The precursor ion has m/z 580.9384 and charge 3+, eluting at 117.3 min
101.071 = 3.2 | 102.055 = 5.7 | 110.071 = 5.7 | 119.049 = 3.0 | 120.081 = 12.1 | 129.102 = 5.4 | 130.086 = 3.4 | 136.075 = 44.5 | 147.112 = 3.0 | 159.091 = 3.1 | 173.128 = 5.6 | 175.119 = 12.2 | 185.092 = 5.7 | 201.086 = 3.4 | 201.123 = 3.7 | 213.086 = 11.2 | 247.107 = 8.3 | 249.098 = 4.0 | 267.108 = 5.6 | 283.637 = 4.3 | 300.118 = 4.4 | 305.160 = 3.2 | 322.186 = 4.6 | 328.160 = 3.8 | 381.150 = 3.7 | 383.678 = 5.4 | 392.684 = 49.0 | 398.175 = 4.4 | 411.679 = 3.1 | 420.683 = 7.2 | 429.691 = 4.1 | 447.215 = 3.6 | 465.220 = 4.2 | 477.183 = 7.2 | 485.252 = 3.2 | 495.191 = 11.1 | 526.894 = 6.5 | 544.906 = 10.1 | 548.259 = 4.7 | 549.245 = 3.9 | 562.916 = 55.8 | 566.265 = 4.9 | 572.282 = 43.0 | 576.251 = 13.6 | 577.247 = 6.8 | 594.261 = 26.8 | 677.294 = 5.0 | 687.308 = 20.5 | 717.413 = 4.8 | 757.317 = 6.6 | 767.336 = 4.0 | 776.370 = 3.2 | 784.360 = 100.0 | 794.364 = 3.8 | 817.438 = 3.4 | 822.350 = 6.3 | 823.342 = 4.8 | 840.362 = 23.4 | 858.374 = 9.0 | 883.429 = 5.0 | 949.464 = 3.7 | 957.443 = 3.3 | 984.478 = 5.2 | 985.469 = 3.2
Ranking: {"EHNNVYTVPDSYFR": 0.99}
Formula: C78H109N21O25
Explained intensity: 74%
Source protein: Fibromodulin (FMOD, Q06828)
Location: 252-265
Precursor neutral mass: 1739.793 Da
Peak annotations: 102.055 is a1; 110.071 is immonium H; 120.081 is immonium F; 136.075 is immonium Y; 173.128 is internal TV-CO; 175.119 is y1; 185.092 is internal PD-CO; 201.123 is internal TV; 213.086 is internal PD; 249.098 is b2-H2O; 267.108 is b2; 300.118 is internal PDS; 305.160 is y2-NH3; 322.186 is y2; 328.160 is internal NNV; 381.150 is b3; 383.678 is y6-H2O++; 392.684 is y6++; 420.683 is b7-H2O++; 429.691 is b7++; 465.220 is internal HNNV; 477.183 is b4-H2O; 485.252 is y3; 495.191 is b4; 566.265 is a5; 572.282 is y4; 576.251 is b5-H2O; 594.261 is b5; 687.308 is y5; 757.317 is b6; 767.336 is y6-NH3; 784.360 is y6; 840.362 is b7-H2O; 858.374 is b7; 883.429 is y7; 957.443 is b8; 984.478 is y8

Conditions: The sample was prepared from Homo sapiens. Sample conditions: material: colorectal tissue, microdissected cells (FFPE); clinical group: normal mucosa. Precursors were fragmented using HCD.